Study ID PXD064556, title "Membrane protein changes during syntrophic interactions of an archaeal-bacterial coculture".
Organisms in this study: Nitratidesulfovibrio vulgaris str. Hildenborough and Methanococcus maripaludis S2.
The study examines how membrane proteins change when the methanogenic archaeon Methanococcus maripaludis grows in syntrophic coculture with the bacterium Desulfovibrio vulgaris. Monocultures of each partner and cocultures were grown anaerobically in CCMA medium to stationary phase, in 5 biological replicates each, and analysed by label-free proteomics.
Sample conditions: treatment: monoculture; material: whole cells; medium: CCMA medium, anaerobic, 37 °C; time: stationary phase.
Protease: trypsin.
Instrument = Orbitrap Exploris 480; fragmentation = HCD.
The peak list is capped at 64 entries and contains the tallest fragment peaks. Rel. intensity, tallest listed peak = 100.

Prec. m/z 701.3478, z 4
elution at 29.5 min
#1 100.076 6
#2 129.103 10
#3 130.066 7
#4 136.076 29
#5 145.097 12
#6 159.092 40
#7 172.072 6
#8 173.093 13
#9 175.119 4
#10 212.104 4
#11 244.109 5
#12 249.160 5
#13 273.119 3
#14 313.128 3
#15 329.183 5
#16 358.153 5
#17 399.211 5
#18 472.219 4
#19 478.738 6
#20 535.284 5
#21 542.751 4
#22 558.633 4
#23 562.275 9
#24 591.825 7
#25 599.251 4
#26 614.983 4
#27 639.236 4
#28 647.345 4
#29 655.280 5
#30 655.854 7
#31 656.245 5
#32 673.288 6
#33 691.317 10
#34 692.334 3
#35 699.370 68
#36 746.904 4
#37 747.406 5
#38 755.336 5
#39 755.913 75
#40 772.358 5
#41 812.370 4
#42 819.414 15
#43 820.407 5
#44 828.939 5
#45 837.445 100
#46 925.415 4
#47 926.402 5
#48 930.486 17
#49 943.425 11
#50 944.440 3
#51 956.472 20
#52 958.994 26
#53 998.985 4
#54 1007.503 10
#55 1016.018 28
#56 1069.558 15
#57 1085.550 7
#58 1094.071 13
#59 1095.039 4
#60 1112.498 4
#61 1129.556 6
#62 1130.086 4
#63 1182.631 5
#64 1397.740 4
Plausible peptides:
* ATGNSNAGVNGWYLSQILHKEYHSR, 50%
* ATGNSNAGVNGWYLSQLLHKEYHSR, 50%
I/L variants: identical fragment masses.
Identified fragments, taking the likeliest candidate: y13++ = 837.445, y12++ = 755.913, y11++ = 699.370, imm(W) = 159.092, imm(Y) = 136.076, y16++ = 1016.018, y15++ = 958.994, y7+ = 956.472, y14++ = 930.486, y6+ = 819.414, y8+ = 1069.558, y18++ = 1094.071, b2+ = 173.093, a2+ = 145.097, b11+ = 943.425, y5+ = 691.317, y16-NH3++ = 1007.503, y4+ = 562.275, y18-NH3++ = 1085.550, y10++ = 655.854, y9++ = 591.825, b8+ = 673.288, y7++ = 478.738, int(GN) = 172.072, y9+ = 1182.631, int(LSQ) = 329.183, b11-NH3+ = 926.402, y21+++ = 820.407, y8++ = 535.284, b9-NH3+ = 755.336, int(NGW) = 358.153, y3+ = 399.211, b9+ = 772.358, b8-H2O+ = 655.280, y12-H2O++ 13C = 747.406, int(GW) = 244.109, b3-H2O+ = 212.104, y12-H2O++ = 746.904, y13+++ = 558.633, b11-H2O+ = 925.415, y10-NH3++ = 647.345, y11+ = 1397.740, y1+ = 175.119, int(TGN) = 273.119